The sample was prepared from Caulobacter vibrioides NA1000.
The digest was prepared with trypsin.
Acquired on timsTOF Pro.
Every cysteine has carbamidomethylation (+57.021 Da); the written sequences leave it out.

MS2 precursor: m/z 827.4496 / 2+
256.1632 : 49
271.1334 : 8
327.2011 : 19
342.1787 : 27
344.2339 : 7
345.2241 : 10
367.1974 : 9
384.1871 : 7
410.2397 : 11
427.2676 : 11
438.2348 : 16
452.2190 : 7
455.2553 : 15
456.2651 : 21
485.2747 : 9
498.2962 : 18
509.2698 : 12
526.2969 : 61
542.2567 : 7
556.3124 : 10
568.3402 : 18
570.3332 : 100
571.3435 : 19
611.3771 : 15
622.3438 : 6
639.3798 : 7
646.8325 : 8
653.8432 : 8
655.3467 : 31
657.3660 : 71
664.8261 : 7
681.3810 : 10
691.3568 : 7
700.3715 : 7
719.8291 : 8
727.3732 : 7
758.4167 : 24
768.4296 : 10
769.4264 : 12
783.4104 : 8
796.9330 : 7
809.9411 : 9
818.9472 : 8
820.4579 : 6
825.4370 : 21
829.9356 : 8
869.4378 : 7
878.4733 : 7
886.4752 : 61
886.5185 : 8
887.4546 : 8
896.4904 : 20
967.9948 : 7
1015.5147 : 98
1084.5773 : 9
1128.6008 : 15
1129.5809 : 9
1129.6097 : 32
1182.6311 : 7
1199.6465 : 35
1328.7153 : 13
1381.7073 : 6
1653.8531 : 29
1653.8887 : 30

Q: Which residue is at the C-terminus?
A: That is arginine (R).

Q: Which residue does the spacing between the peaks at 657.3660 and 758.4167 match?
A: Observed difference: 101.0507. Matching residue: threonine (T). Residue mass: 101.0477.

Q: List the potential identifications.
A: ALAAQALEQTSPQAVR - 0.99

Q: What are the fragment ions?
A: b(3) at 256.1632 | b(4) at 327.2011 | int AAQA at 342.1787 | y(3) at 345.2241 | int SPQA at 384.1871 | a(5) at 427.2676 | b(5)-NH3 at 438.2348 | b(5) at 455.2553 | y(4)-NH3 at 456.2651 | b(6)-NH3 at 509.2698 | b(6) at 526.2969 | y(5) at 570.3332 | b(7)-NH3 at 622.3438 | b(7) at 639.3798 | y(12)-H2O++ at 655.3467 | y(6) at 657.3660 | y(13)-NH3++ at 691.3568 | y(7) at 758.4167 | b(8) at 768.4296 | y(15)-NH3++ at 783.4104 | precursor-NH3++ at 818.9472 | y(8)-NH3 at 869.4378 | b(9)-H2O at 878.4733 | y(8) at 886.4752 | b(9) at 896.4904 | y(9) at 1015.5147 | b(11) at 1084.5773 | y(10) at 1128.6008 | y(11)-NH3 at 1182.6311 | y(11) at 1199.6465 | y(13)-NH3 at 1381.7073 | precursor at 1653.8887

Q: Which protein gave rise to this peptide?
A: phosphoenolpyruvate--protein phosphotransferase (CCNA_00571, A0A0H3C647), residues 847 to 862; number of other genes with the same peptide: 1.

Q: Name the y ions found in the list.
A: y3, y5, y6, y7, y8, y9, y10 and y11.

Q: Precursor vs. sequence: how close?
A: Expected m/z 827.4496; deviation 0.0 ppm.

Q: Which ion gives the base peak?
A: You are looking at y(5) at m/z 570.3332, which corresponds to the last 5 residues (PQAVR), charge 1+.